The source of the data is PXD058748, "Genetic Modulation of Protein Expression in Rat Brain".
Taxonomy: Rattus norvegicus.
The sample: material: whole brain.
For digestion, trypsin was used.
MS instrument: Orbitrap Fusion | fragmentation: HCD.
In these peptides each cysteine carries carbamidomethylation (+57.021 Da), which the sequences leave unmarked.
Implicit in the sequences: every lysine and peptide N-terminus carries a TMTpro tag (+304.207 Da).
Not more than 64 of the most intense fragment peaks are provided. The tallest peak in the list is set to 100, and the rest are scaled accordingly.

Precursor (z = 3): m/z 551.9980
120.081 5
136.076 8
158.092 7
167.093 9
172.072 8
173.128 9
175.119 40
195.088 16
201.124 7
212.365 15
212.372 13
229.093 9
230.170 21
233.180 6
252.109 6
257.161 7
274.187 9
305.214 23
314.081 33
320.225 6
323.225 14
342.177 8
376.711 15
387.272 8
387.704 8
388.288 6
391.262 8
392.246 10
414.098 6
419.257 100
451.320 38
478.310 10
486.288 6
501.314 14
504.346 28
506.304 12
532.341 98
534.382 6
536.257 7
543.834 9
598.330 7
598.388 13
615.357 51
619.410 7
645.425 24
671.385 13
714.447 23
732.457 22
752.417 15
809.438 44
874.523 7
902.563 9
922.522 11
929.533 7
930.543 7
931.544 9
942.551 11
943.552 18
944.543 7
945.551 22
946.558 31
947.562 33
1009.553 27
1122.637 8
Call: NLLSLGHNNIVR
Match confidence: secure
PTMs: only the fixed ones
Chemical formula: C66[13C]7H125N21[15N]2O20
Monoisotopic mass: 1652.9647 Da
Mass error: +4.5 ppm
Neutral mass: 1652.972 Da
Fragment annotation: 175.119 is y1, 274.187 is y2, 387.272 is y3, 501.314 is y4, 615.357 is y5, 752.417 is y6, 376.711 is y6^2+, 809.438 is y7, 922.522 is y8, 1009.553 is y9, 1122.637 is y10, 419.257 is b1, 532.341 is b2, 645.425 is b3, 732.457 is b4, 902.563 is b6, 158.092 is y1-17, 257.161 is y2-17, 598.330 is y5-17, 714.447 is b4-18, 391.262 is a1, 504.346 is a2, 167.093 is internal-GH-28, 173.128 is internal-LS-28, 195.088 is internal-GH, 201.124 is internal-LS, 229.093 is internal-NN, 252.109 is internal-HN, 342.177 is internal-NNI, 305.214 is intact tag